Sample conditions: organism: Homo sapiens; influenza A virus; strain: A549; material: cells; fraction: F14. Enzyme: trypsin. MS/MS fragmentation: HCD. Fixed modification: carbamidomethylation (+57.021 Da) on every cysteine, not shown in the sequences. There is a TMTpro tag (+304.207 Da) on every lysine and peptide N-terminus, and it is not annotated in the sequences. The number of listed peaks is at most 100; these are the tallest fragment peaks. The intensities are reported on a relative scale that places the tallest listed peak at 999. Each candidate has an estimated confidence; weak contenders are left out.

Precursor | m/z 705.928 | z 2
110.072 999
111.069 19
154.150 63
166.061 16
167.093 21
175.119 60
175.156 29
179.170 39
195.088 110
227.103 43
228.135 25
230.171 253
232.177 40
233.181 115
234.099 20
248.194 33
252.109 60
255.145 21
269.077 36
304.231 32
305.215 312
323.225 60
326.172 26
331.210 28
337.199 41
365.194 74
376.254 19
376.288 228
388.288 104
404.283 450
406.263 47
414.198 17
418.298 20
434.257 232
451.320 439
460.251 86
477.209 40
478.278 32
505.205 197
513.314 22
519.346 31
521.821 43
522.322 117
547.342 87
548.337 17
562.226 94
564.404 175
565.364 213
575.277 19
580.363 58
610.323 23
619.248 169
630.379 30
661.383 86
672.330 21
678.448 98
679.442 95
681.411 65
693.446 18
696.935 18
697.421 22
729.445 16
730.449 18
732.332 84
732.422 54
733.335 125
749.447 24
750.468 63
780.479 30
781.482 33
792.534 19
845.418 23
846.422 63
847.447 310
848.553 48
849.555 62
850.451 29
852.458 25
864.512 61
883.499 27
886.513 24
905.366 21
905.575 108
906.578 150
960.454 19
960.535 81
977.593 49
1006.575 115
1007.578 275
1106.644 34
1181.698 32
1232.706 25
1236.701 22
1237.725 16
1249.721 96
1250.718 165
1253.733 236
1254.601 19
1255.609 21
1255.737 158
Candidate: EINADIK
Assignment confidence: 0.99
Monoisotopic mass: 1409.8375 Da; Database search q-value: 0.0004; Observed mass: 1409.841 Da; Order taken from the database: none
What each peak is:
tag ion: 305.215
a1: 406.263
internal-INAD: 414.198
b1: 434.257
y1: 451.320
a2: 519.346
b2: 547.342
y2: 564.404
b3: 661.383
b4: 732.422
y4: 750.468
b5: 847.447
y5: 864.512
b6: 960.535
y6: 977.593